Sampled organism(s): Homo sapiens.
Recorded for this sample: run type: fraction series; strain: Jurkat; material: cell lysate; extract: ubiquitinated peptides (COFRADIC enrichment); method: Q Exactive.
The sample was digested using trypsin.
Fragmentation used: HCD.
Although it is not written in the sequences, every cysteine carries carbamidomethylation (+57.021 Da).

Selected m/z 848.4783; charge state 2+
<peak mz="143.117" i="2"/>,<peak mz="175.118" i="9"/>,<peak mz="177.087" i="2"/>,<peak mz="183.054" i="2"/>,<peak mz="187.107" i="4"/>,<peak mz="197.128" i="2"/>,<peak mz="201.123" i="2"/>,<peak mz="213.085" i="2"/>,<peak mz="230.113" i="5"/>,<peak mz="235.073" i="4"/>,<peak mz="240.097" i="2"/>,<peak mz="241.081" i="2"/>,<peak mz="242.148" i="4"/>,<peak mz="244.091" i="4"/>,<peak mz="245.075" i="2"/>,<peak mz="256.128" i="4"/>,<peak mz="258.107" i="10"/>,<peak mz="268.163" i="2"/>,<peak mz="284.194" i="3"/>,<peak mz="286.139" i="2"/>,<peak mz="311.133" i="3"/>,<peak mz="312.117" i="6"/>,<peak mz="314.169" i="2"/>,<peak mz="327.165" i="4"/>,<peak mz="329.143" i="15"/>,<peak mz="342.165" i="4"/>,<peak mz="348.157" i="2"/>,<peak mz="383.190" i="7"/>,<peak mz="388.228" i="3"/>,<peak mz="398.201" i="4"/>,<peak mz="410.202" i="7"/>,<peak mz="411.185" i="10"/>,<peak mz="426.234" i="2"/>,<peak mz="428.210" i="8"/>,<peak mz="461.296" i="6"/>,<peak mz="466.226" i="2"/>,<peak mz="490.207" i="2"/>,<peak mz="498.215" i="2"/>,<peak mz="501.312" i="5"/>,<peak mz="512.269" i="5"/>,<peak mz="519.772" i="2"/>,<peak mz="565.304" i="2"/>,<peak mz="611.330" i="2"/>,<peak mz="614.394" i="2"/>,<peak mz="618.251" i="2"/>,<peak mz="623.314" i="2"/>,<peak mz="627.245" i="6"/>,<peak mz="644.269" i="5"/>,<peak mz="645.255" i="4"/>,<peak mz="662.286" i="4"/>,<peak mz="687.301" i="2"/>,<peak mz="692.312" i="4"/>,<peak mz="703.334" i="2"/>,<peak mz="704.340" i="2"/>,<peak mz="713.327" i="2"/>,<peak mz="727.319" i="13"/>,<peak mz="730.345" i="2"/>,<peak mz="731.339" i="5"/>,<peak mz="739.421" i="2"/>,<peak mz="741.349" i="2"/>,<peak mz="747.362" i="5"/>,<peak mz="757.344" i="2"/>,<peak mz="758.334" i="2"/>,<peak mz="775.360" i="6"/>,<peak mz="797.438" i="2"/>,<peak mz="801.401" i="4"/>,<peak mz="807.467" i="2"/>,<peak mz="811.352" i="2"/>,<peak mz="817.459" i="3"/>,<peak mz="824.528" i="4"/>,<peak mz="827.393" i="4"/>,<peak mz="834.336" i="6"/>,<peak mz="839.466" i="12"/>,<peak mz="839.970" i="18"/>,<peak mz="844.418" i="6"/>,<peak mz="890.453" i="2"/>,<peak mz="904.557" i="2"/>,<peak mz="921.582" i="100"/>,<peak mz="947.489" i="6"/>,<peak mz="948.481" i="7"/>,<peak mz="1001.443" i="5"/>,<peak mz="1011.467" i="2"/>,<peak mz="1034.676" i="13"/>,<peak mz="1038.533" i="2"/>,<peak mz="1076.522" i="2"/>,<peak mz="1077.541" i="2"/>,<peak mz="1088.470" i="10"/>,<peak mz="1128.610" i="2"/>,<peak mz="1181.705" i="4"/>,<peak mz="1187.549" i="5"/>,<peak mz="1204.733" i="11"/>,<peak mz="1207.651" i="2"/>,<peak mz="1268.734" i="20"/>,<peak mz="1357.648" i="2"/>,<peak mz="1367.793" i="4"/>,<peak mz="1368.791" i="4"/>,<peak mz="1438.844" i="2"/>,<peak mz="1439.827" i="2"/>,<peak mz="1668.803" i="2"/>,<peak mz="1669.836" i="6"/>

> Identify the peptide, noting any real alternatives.
#1 QEAVSM[Oxidation]IPPLLLNVR (prob. 0.99)

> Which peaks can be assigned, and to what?
175.118 (y1 +R) | 388.228 (y3 +NV) | 501.312 (y4 +L) | 614.394 (y5 +L) | 824.528 (y7 +PL) | 921.582 (y8 +P) | 461.296 (y8++) | 1034.676 (y9 +I) | 1181.705 (y10 +M[Oxidation]) | 1268.734 (y11 +S) | 1367.793 (y12 +V) | 1438.844 (y13 +A) | 258.107 (b2 +QE) | 329.143 (b3 +A) | 428.210 (b4 +V) | 662.286 (b6 +SM[Oxidation]) | 775.360 (b7 +I) | 904.557 (y8-NH3) | 1204.733 (y11-CH4SO) | 240.097 (b2-H2O) | 241.081 (b2-NH3) | 311.133 (b3-H2O) | 312.117 (b3-NH3) | 410.202 (b4-H2O) | 411.185 (b4-NH3) | 498.215 (b5-NH3) | 644.269 (b6-H2O) | 645.255 (b6-NH3) | 757.344 (b7-H2O) | 758.334 (b7-NH3) | 230.113 (a2) | 747.362 (a7) | 839.466 (precursor-H2O++) | 187.107 (internal-VS) | 235.073 (internal-SM[Oxidation]) | 348.157 (internal-SM[Oxidation]I) | 839.970 (precursor-H2O++ isotope) | 1368.791 (y12 isotope)